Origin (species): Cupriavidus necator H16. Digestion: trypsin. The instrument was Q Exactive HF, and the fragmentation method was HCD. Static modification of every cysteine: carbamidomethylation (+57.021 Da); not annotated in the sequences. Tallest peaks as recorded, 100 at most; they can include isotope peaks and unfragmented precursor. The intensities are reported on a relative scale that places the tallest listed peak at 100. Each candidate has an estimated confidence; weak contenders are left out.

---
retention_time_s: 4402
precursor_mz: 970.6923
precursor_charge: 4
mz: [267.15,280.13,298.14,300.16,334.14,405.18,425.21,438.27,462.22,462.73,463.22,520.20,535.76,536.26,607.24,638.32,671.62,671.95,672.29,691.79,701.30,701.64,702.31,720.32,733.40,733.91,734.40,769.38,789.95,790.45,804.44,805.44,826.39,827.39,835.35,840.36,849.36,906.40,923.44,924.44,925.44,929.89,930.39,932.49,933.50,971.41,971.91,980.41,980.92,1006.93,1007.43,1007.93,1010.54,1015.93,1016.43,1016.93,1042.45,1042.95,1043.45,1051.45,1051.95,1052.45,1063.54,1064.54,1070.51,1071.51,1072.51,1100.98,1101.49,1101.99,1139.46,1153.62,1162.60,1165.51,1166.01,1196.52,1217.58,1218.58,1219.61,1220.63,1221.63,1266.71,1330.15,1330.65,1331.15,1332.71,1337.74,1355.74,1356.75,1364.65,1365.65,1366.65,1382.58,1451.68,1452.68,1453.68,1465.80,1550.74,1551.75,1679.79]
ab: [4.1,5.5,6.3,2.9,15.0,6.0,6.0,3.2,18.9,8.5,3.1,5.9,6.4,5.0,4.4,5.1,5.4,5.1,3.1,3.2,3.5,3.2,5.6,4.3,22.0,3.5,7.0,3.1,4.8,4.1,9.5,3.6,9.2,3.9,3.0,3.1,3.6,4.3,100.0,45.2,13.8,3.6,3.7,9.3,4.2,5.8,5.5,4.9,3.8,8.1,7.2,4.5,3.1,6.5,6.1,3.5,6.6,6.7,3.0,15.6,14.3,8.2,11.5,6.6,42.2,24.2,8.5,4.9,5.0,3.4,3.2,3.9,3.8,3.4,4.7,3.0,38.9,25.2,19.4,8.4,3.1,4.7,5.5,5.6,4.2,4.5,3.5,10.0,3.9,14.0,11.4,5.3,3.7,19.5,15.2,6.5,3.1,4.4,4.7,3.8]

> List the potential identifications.
ADFADSIDAN[+0.9840]AVHGSDAAETAAVEVSFFFPGMNVYSR
Confidence in the match: 85%
Other candidates: none

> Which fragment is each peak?
* 300.16 = internal-IDA
* 334.14 = b3
* 405.18 = b4
* 425.21 = y3
* 462.22 = y8^2
* 462.73 = y8^2 13C
* 463.22 = y8^2 13C2
* 520.20 = b5
* 535.76 = y9^2
* 536.26 = y9^2 13C
* 607.24 = b6
* 638.32 = y5
* 702.31 = b7-H2O
* 720.32 = b7
* 826.39 = y7
* 827.39 = y7 13C
* 835.35 = b8
* 923.44 = y8
* 924.44 = y8 13C
* 925.44 = y8 13C2
* 929.89 = b19^2
* 930.39 = b19^2 13C
* 980.41 = b20^2
* 980.92 = b20^2 13C
* 1006.93 = b21-H2O^2
* 1007.43 = b21-H2O^2 13C
* 1007.93 = b21-H2O^2 13C2
* 1015.93 = b21^2
* 1016.43 = b21^2 13C
* 1016.93 = b21^2 13C2
* 1042.45 = b22-H2O^2
* 1042.95 = b22-H2O^2 13C
* 1043.45 = b22-H2O^2 13C2
* 1051.45 = b22^2
* 1051.95 = b22^2 13C
* 1052.45 = b22^2 13C2
* 1070.51 = y9
* 1071.51 = y9 13C
* 1072.51 = y9 13C2
* 1100.98 = b23^2
* 1101.49 = b23^2 13C
* 1101.99 = b23^2 13C2
* 1165.51 = b24^2
* 1166.01 = b24^2 13C
* 1217.58 = y10
* 1218.58 = y10 13C
* 1364.65 = y11
* 1365.65 = y11 13C
* 1366.65 = y11 13C2
* 1451.68 = y12
* 1452.68 = y12 13C
* 1453.68 = y12 13C2
* 1550.74 = y13
* 1551.75 = y13 13C
* 1679.79 = y14

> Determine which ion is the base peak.
The identity of the m/z 923.44 peak is y8: the last 8 residues (PGMNVYSR), charge 1+.

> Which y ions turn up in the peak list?
y3, y5, y7, y8, y9, y10, y11, y12, y13 and y14.

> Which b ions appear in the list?
b3, b4, b5, b6, b7, b8, b19, b20, b21, b22, b23 and b24.